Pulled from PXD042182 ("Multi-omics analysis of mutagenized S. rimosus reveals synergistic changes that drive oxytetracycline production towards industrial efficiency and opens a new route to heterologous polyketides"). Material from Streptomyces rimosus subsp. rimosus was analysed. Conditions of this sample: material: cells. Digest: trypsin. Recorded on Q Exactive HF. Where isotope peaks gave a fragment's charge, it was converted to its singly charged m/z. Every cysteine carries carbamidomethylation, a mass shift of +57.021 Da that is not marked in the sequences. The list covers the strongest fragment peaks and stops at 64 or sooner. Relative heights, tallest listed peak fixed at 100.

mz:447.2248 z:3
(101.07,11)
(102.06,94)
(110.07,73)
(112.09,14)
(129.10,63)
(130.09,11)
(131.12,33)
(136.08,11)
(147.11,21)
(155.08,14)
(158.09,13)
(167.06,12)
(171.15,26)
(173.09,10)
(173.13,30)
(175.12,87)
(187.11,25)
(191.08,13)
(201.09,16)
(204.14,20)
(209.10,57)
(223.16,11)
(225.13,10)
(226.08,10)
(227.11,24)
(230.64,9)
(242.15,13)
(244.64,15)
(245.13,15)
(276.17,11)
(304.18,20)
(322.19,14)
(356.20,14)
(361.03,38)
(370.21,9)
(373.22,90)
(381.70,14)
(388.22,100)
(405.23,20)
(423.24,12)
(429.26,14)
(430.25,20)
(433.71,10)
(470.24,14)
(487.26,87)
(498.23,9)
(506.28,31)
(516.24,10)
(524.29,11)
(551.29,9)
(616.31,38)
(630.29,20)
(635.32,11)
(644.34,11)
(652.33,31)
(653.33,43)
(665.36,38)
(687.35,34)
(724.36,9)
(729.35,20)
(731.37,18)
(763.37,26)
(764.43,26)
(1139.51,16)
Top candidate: HALTTEAENPTR
Confidence: 0.99
Modified residues: none | Elemental formula: C55H90N18O21 | Precursor mass error: -0.2 ppm | Cleavages seen: 10 of 11 | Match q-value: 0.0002 | Protein's organism: Streptomyces rimosus | Observed mass: 1338.653 Da | Order not shown by the fragments: H1-A2
Annotation: 102.06 E immonium | 110.07 H immonium | 112.09 R-NH3 immonium | 158.09 y(1)-NH3 | 173.09 EA-CO internal | 175.12 y(1) | 187.11 y(3)++ | 201.09 EA internal | 209.10 b(2) | 276.17 y(2) | 304.18 b(3)-H2O | 322.19 b(3) | 356.20 y(3)-NH3 | 373.22 y(3) | 405.23 b(4)-H2O | 423.24 b(4) | 470.24 y(4)-NH3 | 487.26 y(4) | 506.28 b(5)-H2O | 524.29 b(5) | 616.31 y(5) | 635.32 b(6)-H2O | 653.33 b(6) | 687.35 y(6) | 724.36 b(7)